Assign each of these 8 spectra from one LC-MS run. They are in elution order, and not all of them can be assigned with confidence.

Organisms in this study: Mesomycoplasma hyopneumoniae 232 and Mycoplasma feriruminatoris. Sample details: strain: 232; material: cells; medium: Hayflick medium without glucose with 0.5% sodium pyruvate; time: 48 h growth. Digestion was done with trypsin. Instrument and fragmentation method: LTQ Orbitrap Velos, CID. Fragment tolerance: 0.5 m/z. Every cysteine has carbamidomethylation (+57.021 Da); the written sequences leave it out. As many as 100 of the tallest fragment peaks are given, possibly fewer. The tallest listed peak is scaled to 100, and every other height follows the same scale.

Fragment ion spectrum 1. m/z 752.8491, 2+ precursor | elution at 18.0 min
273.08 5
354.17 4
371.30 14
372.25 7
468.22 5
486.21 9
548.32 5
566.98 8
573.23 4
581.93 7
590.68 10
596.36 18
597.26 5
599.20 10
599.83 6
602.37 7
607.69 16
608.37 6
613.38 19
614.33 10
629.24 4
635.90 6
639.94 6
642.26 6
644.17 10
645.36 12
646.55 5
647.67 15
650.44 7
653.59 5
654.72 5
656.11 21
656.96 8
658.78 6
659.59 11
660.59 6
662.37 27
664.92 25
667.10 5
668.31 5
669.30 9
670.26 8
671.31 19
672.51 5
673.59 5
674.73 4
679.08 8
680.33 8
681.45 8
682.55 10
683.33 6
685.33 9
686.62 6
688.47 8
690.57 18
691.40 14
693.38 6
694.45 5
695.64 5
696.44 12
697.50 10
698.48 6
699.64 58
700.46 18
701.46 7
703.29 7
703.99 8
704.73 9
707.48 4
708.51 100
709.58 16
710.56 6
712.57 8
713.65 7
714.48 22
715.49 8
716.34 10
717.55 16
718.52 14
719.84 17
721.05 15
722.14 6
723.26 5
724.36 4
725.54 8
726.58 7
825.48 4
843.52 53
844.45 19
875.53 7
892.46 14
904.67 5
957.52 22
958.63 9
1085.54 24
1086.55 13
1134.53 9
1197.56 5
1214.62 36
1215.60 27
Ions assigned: 548.32 -> y5 | 662.37 -> y6 +N | 892.46 -> y8 +TE | 1134.53 -> y10 +NQ | 371.30 -> b3 +KIE | 613.38 -> b5 +NQ | 714.48 -> b6 +T | 843.52 -> b7 +E | 957.52 -> b8 +N | 1085.54 -> b9 +Q | 1214.62 -> b10 +E | 708.51 -> b12++ +NS | 645.36 -> y6-NH3 | 468.22 -> b4-NH3 | 596.36 -> b5-NH3 | 696.44 -> b6-H2O | 825.48 -> b7-H2O | 1197.56 -> b10-NH3 | 597.26 -> b5-NH3 13C | 614.33 -> b5 13C | 646.55 -> y6-NH3 13C | 715.49 -> b6 13C | 844.45 -> b7 13C | 958.63 -> b8 13C | 1086.55 -> b9 13C | 1215.60 -> b10 13C
Suggested sequence: KIENQTENQENSA (99%)
Modifications: none; Precursor mass error: +2.3 ppm; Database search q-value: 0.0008; Protein: Large ribosomal subunit protein uL23 (rplW, Q601L3); Species: Mesomycoplasma hyopneumoniae; Termini: one end was not made by the enzyme

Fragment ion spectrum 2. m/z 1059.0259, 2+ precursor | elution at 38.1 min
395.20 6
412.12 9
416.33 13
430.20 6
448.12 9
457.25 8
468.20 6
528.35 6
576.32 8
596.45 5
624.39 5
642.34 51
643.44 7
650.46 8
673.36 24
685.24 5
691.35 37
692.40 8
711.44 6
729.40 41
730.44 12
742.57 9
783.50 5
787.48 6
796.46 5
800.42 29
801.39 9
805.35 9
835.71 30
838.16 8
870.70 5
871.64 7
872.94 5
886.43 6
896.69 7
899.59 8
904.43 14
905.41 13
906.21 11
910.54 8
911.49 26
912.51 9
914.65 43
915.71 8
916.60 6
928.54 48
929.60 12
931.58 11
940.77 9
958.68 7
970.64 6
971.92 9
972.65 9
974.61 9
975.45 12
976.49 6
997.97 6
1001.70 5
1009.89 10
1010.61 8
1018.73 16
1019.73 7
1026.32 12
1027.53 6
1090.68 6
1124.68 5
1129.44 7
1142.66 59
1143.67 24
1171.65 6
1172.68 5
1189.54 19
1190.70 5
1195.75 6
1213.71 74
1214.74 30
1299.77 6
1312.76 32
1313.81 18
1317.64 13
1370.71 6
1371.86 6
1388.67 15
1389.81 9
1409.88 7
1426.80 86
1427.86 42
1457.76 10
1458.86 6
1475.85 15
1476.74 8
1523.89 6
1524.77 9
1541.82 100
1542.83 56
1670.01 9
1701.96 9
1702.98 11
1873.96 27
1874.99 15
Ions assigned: 416.33 -> y4 | 642.34 -> y6 +PE | 729.40 -> y7 +S | 800.42 -> y8 +A | 928.54 -> y9 +Q | 1142.66 -> y11 +TI | 1213.71 -> y12 +A | 1312.76 -> y13 +V | 1426.80 -> y14 +N | 1541.82 -> y15 +N(deam) | 1670.01 -> y16 +K | 835.71 -> y16++ | 914.65 -> y18++ +SA | 448.12 -> b5 | 576.32 -> b6 +K | 691.35 -> b7 +N(deam) | 805.35 -> b8 +N | 904.43 -> b9 +V | 975.45 -> b10 +A | 1189.54 -> b12 +TI | 1317.64 -> b13 +Q | 1388.67 -> b14 +A | 1475.85 -> b15 +S | 1701.96 -> b17 +PE | 1873.96 -> b19 +TA | 528.35 -> y5-NH3 | 624.39 -> y6-H2O | 711.44 -> y7-H2O | 783.50 -> y8-NH3 | 910.54 -> y9-H2O | 911.49 -> y9-NH3 | 1124.68 -> y11-H2O | 1195.75 -> y12-H2O | 1523.89 -> y15-H2O | 1524.77 -> y15-NH3 | 430.20 -> b5-H2O | 673.36 -> b7-H2O | 886.43 -> b9-H2O | 1171.65 -> b12-H2O | 1299.77 -> b13-H2O | 1370.71 -> b14-H2O | 1457.76 -> b15-H2O | 643.44 -> y6 13C | 692.40 -> b7 13C | 730.44 -> y7 13C | 801.39 -> y8 13C | 912.51 -> y9-NH3 13C | 929.60 -> y9 13C | 976.49 -> b10 13C | 1143.67 -> y11 13C | 1190.70 -> b12 13C | 1214.74 -> y12 13C | 1313.81 -> y13 13C | 1389.81 -> b14 13C | 1427.86 -> y14 13C | 1476.74 -> b15 13C | 1542.83 -> y15 13C | 1702.98 -> b17 13C | 1874.99 -> b19 13C
Suggested sequence: SSDSAKN(deam)NVATIQASPETAPK (90%); or SSDSAKNN(deam)VATIQASPETAPK (10%)
Localization is not certain.
Modifications: deamidation on N7; Precursor mass error: +4.2 ppm; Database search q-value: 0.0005; Protein: P110 membrane protein (p110, Q600G1); Species: Mesomycoplasma hyopneumoniae

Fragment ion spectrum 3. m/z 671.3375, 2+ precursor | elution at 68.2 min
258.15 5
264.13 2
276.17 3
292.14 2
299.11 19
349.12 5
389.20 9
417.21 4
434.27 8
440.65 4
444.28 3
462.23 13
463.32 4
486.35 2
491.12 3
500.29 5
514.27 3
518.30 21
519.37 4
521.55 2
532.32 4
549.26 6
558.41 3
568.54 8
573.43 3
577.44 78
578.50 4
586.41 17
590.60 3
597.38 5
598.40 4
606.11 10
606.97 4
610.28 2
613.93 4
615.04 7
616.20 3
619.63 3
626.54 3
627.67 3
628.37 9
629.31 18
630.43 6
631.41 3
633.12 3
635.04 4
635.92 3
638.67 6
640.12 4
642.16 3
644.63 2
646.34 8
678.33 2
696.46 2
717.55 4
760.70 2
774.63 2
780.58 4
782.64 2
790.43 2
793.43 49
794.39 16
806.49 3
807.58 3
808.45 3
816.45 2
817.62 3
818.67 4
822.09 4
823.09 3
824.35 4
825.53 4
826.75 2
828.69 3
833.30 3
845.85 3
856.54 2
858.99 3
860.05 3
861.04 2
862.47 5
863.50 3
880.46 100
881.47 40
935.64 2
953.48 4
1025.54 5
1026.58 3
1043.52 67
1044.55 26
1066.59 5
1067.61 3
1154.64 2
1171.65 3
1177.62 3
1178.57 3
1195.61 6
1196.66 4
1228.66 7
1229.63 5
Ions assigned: 276.17 -> y2 +EK | 389.20 -> y3 +L | 518.30 -> y4 +E | 646.34 -> y5 +Q | 793.43 -> y6 +F | 880.46 -> y7 +S | 1043.52 -> y8 +Y | 1171.65 -> y9 +Q | 586.41 -> y9++ | 1228.66 -> y10 +G | 299.11 -> b3 +LGQ | 462.23 -> b4 +Y | 549.26 -> b5 +S | 824.35 -> b7 +FQ | 953.48 -> b8 +E | 1066.59 -> b9 +L | 1195.61 -> b10 +E | 258.15 -> y2-H2O | 500.29 -> y4-H2O | 628.37 -> y5-H2O | 629.31 -> y5-NH3 | 862.47 -> y7-H2O | 1025.54 -> y8-H2O | 577.44 -> y9-H2O++ | 444.28 -> b4-H2O | 532.32 -> b5-NH3 | 678.33 -> b6-H2O | 806.49 -> b7-H2O | 1177.62 -> b10-H2O | 1178.57 -> b10-NH3 | 434.27 -> a4 | 463.32 -> b4 13C | 519.37 -> y4 13C | 630.43 -> y5-NH3 13C | 794.39 -> y6 13C | 881.47 -> y7 13C | 1044.55 -> y8 13C | 1067.61 -> b9 13C | 1196.66 -> b10 13C | 1229.63 -> y10 13C
Suggested sequence: LGQYSFQELEK (99%)
Modifications: none; Precursor mass error: -0.6 ppm; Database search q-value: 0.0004; Protein: Ribonucleoside-diphosphate reductase (nrdE, Q601P3); Species: Mesomycoplasma hyopneumoniae; Termini: one end was not made by the enzyme

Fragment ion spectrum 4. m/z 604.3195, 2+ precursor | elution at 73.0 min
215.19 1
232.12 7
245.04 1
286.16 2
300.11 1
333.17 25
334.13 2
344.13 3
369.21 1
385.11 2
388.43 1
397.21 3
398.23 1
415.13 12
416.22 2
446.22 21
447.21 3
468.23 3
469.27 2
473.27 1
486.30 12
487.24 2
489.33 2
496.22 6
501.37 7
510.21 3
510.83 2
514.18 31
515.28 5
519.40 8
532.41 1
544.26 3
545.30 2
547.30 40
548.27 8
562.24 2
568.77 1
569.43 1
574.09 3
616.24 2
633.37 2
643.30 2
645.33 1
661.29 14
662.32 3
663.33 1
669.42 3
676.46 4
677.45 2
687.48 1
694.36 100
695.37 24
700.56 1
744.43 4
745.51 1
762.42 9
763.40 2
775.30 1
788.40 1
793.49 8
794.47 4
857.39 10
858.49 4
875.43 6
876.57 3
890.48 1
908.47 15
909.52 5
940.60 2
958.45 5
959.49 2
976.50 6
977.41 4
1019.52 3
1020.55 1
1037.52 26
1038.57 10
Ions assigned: 232.12 -> y2 +GR | 333.17 -> y3 +T | 446.22 -> y4 +I | 547.30 -> y5 +T | 694.36 -> y6 +F | 793.49 -> y7 +V | 908.47 -> y8 +D | 1037.52 -> y9 +E | 519.40 -> y9++ | 415.13 -> b4 | 514.18 -> b5 +V | 661.29 -> b6 +F | 762.42 -> b7 +T | 875.43 -> b8 +I | 976.50 -> b9 +T | 1019.52 -> y9-H2O | 496.22 -> b5-H2O | 643.30 -> b6-H2O | 744.43 -> b7-H2O | 857.39 -> b8-H2O | 958.45 -> b9-H2O | 486.30 -> a5 | 416.22 -> b4 13C | 447.21 -> y4 13C | 515.28 -> b5 13C | 548.27 -> y5 13C | 662.32 -> b6 13C | 695.37 -> y6 13C | 745.51 -> b7-H2O 13C | 763.40 -> b7 13C | 794.47 -> y7 13C | 858.49 -> b8-H2O 13C | 876.57 -> b8 13C | 909.52 -> y8 13C | 959.49 -> b9-H2O 13C | 977.41 -> b9 13C | 1038.57 -> y9 13C
Suggested sequence: AVEDVFTITGR (99%)
Modifications: none; Precursor mass error: -0.0 ppm; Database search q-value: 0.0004; Protein: Elongation factor Tu (tuf, Q600B6); Species: Mesomycoplasma hyopneumoniae; Termini: one end was not made by the enzyme

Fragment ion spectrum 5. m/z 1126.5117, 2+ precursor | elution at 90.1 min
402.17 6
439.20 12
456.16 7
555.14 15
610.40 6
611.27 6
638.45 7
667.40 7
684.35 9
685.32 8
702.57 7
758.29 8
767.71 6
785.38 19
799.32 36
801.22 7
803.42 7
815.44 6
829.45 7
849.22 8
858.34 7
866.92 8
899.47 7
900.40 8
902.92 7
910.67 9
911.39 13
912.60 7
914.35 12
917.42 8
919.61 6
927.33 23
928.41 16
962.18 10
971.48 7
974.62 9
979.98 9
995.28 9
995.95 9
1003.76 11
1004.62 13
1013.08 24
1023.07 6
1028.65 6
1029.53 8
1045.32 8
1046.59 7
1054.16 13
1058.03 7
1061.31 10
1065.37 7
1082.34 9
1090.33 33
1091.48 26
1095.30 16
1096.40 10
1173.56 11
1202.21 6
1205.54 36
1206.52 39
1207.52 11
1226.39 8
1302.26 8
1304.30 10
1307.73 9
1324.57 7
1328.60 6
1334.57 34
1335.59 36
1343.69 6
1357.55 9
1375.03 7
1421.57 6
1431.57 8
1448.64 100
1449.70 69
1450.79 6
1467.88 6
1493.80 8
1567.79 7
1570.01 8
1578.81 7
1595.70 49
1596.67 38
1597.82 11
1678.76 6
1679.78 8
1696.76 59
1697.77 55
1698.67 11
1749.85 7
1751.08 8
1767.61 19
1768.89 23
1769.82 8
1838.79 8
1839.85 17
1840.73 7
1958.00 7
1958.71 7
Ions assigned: 684.35 -> y5 | 799.32 -> y6 +D | 927.33 -> y7 +Q | 1090.33 -> y8 +Y | 1205.54 -> y9 +D | 1334.57 -> y10 +E | 1448.64 -> y11 +N | 1595.70 -> y12 +F | 1767.61 -> y14 +AT | 1838.79 -> y15 +A | 1013.08 -> y17++ +GE | 803.42 -> b8 | 917.42 -> b9 +N | 1046.59 -> b10 +E | 1324.57 -> b12 +DY | 1567.79 -> b14 +QD | 1958.00 -> b17 +ENF | 667.40 -> y5-NH3 | 1431.57 -> y11-NH3 | 1749.85 -> y14-H2O | 638.45 -> b7-H2O | 785.38 -> b8-H2O | 899.47 -> b9-H2O | 900.40 -> b9-NH3 | 1028.65 -> b10-H2O | 1029.53 -> b10-NH3 | 456.16 -> a5 | 555.14 -> y4 or b6 | 1696.76 -> y13 or b15 | 928.41 -> y7 13C | 1091.48 -> y8 13C | 1335.59 -> y10 13C | 1449.70 -> y11 13C | 1596.67 -> y12 13C
Suggested sequence: LLGEAATFNEDYQDENFFK isolated at M+1 (80%); or LLGEAATFNEDYQDEN(deam)FFK (15%)
Deamidation and a 13C precursor both add about 1 Da.
Protein: Uncharacterized protein (mhp523, Q600D2); Species: Mesomycoplasma hyopneumoniae

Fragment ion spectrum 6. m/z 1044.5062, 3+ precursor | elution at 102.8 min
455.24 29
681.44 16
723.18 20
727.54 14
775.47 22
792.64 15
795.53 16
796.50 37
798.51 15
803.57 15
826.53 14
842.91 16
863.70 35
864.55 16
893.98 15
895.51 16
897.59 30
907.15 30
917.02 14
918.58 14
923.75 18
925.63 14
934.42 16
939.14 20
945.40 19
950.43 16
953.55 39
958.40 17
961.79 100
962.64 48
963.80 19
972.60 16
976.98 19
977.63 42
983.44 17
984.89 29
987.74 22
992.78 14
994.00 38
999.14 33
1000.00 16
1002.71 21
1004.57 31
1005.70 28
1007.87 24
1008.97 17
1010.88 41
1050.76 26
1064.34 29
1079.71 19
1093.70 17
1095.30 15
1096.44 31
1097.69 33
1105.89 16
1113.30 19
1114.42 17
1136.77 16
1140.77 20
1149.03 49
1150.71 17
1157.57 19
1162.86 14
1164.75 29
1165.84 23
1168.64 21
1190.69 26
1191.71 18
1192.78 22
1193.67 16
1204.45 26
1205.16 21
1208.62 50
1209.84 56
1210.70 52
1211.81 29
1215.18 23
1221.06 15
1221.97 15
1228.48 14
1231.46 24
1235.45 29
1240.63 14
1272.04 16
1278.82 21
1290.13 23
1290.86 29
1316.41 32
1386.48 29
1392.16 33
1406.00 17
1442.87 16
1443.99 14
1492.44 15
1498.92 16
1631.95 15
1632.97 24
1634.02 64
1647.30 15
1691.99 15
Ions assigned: 681.44 -> y5 | 796.50 -> y6 +N(deam) | 1010.88 -> y8 +TL | 1097.69 -> y9 +S | 1064.34 -> y19++ | 1149.03 -> y21++ +GL | 1004.57 -> b9 | 1208.62 -> b11 +GF | 1190.69 -> b11-H2O | 1191.71 -> b11-H2O 13C
Suggested sequence: LAPNQFYGLGFPVSEGELNSTLN(deam)EYQNK isolated at M+1 (70%); or none of these (30%)

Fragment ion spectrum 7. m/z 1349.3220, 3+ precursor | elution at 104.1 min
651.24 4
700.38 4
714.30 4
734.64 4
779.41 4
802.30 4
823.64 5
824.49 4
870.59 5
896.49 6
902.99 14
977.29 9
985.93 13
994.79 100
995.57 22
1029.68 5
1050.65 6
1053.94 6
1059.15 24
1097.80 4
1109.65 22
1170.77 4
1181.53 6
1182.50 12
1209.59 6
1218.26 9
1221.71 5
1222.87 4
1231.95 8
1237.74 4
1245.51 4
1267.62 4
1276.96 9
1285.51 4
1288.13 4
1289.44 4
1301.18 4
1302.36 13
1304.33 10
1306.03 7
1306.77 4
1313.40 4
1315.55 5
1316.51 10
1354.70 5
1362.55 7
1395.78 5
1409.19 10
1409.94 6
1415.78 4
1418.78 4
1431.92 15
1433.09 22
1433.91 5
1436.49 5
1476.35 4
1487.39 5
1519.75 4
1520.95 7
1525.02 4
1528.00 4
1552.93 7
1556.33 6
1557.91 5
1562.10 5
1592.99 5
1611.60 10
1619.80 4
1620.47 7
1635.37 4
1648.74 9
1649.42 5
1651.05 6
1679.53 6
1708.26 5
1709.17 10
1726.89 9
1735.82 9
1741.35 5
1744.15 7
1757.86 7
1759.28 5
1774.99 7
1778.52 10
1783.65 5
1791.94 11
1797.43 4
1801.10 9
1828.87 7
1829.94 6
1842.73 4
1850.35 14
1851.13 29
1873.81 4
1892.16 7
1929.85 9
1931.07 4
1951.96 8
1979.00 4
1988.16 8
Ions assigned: 1221.71 -> y11 | 1519.75 -> y14 +SPN | 902.99 -> y17++ +PTS | 994.79 -> y19++ +PS | 1059.15 -> y20++ +Q | 1109.65 -> y21++ +T | 1433.09 -> y27++ | 1620.47 -> y30++ +PNY | 1648.74 -> y31++ +G | 1735.82 -> y33++ +SS | 1181.53 -> b11 | 1757.86 -> b16 | 1828.87 -> b17 +A | 1929.85 -> b18 +T | 1635.37 -> b31++ | 1709.17 -> b32++ +F | 1801.10 -> b34++ +AL | 1850.35 -> b35++ +V | 985.93 -> y19-H2O++ | 1726.89 -> y33-H2O++ | 1791.94 -> b34-H2O++ | 1222.87 -> y11 13C | 1829.94 -> b17 13C
Suggested sequence: DLSLFSSGPNYQVSDFATQPSPTSSPNTNNN(deam)FALVSLK (25%); or DLSLFSSGPNYQVSDFATQPSPTSSPNTNN(deam)NFALVSLK (25%); or DLSLFSSGPNYQVSDFATQPSPTSSPNTN(deam)NNFALVSLK (25%); or DLSLFSSGPNYQVSDFATQPSPTSSPN(deam)TNNNFALVSLK (5%); or none of these (20%)
Localization is not certain.
Protein: DUF1410 domain-containing protein (mhp447, Q600K8); Species: Mesomycoplasma hyopneumoniae

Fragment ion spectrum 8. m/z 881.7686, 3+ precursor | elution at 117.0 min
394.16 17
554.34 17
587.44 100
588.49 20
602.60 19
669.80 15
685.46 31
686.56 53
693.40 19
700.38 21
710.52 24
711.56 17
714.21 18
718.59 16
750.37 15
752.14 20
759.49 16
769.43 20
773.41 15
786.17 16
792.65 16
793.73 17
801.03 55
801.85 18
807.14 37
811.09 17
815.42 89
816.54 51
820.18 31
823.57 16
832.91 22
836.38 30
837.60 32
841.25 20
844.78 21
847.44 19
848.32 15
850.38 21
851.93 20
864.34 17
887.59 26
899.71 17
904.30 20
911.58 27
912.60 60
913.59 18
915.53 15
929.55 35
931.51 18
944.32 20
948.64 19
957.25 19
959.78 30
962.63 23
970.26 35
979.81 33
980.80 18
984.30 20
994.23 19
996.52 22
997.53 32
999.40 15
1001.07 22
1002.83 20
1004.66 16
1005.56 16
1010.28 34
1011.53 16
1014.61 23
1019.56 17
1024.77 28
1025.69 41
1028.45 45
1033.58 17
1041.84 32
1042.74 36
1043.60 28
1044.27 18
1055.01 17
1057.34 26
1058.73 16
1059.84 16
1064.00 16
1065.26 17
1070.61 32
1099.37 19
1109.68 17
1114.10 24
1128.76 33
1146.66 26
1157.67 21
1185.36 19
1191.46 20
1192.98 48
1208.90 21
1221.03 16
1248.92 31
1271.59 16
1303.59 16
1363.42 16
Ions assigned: 587.44 -> y6 | 686.56 -> y7 +V | 815.42 -> y8 +E | 962.63 -> y9 +F | 801.03 -> y14++ | 979.81 -> y17++ +MII | 1157.67 -> y20++ +QDL | 685.46 -> b6 | 929.55 -> b8 +MI | 1042.74 -> b9 +I | 718.59 -> b12++ +YDD | 841.25 -> b14++ +MN | 1028.45 -> b17++ +FEV | 1057.34 -> b18++ +G | 1248.92 -> b22++ | 554.34 -> b5-H2O | 911.58 -> b8-H2O | 912.60 -> b8-NH3 | 970.26 -> b16-H2O++ | 588.49 -> y6 13C | 913.59 -> b8-NH3 13C | 1043.60 -> b9 13C
Suggested sequence: INTQDLMIIYDDMNFEVGQAAIK isolated at M+1 (90%)
Modifications: none; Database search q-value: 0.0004; Protein: Peptidyl-tRNA hydrolase (pth, Q601M5); Species: Mesomycoplasma hyopneumoniae